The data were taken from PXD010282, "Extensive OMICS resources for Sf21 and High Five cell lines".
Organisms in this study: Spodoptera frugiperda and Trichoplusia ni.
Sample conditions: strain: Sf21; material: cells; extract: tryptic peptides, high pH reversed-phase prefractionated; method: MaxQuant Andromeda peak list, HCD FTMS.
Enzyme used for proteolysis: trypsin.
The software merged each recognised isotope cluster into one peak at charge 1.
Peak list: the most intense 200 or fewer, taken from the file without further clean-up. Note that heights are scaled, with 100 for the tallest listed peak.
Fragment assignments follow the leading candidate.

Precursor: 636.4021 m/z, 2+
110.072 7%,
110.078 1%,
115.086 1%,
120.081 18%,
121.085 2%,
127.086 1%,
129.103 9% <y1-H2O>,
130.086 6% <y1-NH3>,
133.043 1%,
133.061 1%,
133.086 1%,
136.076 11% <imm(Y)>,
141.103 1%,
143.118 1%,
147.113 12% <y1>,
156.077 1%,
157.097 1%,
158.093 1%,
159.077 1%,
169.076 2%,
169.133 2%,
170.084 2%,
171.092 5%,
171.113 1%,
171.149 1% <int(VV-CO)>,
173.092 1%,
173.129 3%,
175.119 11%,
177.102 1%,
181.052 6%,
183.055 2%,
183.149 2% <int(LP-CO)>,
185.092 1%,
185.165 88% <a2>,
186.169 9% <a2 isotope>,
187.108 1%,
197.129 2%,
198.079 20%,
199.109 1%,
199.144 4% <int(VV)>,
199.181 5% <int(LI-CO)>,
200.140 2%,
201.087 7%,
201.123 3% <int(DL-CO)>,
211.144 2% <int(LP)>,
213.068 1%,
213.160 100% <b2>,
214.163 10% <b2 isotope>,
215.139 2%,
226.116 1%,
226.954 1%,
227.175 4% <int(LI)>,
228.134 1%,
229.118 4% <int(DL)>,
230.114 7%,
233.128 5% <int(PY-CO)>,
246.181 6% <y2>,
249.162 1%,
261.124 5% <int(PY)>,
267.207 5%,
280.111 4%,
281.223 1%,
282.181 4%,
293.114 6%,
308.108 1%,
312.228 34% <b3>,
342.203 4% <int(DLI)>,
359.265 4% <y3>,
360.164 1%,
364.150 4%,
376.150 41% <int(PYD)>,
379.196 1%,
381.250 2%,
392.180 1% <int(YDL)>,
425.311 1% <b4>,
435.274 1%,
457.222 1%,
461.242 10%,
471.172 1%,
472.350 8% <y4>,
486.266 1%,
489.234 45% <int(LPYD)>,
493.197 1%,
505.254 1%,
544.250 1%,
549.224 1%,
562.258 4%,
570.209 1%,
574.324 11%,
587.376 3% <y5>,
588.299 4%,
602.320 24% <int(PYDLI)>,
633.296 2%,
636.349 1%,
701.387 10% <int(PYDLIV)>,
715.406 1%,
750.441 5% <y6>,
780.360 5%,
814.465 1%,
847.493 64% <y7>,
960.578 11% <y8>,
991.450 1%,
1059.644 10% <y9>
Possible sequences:
1) LVVLPYDLIVK	99%
PTMs: none
Monoisotopic mass: 1270.7901 Da
Precursor error: -0.3 ppm
Share of listed intensity explained: 73%
Backbone bonds with an ion: 9 of 10
Stretches of unproven order: L1-V2